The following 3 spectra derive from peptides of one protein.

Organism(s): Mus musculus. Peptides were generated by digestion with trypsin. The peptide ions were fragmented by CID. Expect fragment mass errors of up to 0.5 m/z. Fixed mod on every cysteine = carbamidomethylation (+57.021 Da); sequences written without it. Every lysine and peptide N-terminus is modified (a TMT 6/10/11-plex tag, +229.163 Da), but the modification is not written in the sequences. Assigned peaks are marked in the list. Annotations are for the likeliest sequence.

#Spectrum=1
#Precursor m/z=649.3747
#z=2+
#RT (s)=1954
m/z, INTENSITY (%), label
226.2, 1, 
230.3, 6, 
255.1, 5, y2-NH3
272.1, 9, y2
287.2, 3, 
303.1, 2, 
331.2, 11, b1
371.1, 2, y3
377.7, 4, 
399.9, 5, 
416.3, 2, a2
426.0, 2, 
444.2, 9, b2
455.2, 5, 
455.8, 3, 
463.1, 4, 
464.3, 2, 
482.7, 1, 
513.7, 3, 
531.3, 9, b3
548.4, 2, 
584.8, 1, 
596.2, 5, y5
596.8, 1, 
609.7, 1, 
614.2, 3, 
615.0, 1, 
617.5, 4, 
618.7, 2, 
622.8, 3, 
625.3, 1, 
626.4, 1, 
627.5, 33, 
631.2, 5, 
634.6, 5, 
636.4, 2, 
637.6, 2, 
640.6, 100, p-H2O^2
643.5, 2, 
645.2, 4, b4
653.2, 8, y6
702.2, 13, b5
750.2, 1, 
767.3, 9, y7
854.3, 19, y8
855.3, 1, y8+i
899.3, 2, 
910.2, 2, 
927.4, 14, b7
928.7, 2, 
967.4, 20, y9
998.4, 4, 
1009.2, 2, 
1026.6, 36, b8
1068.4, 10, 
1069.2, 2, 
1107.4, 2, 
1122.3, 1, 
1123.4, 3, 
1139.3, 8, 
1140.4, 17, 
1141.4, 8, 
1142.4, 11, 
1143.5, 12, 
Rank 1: TLSNGPQVPR, 0.99

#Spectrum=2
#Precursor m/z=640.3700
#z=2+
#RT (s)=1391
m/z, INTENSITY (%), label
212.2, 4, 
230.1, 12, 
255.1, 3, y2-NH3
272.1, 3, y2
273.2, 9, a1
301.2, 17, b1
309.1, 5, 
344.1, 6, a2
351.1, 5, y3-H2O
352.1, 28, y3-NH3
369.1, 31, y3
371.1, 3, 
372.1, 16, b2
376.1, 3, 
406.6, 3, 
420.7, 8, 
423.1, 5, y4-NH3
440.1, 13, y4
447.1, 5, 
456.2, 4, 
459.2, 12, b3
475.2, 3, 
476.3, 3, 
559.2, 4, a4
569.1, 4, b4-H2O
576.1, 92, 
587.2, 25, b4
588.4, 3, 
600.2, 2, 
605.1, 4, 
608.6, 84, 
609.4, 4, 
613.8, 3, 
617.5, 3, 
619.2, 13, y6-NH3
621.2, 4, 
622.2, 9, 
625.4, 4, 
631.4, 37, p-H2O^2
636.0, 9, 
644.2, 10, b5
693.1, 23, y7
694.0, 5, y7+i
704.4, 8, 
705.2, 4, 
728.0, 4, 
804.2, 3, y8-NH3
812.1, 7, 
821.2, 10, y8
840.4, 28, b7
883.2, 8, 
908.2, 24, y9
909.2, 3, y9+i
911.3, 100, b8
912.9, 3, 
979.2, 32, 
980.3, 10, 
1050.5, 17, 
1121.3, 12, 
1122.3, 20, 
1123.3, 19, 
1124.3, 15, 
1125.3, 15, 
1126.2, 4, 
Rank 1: AASQGPVAPPR, 0.99

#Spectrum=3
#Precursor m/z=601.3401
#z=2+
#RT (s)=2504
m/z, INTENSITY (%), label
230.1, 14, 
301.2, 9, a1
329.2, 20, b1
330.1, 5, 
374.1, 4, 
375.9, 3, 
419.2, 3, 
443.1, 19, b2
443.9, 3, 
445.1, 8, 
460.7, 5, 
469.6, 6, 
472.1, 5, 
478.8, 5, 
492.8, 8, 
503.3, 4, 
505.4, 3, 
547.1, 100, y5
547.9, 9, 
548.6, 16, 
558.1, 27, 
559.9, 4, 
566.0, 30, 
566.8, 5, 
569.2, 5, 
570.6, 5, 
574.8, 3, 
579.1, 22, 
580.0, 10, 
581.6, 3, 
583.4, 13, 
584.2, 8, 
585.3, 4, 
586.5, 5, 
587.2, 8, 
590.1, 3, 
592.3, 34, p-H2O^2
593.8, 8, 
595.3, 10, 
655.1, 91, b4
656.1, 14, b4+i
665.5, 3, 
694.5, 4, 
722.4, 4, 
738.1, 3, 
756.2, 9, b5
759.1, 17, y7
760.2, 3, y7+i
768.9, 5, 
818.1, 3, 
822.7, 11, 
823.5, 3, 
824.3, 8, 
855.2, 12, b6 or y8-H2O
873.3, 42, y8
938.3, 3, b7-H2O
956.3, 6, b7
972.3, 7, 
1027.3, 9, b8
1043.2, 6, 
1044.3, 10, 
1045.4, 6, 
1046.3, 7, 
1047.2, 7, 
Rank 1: VNPDTVTAR, 0.99

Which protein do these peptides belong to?
Transmembrane protein 74B (Tmem74b, Q8BRL3).

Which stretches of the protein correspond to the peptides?
TLSNGPQVPR (70-79), AASQGPVAPPR (81-91), VNPDTVTAR (184-192).

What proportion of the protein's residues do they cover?
Together they cover 30 out of 291 residues (10%).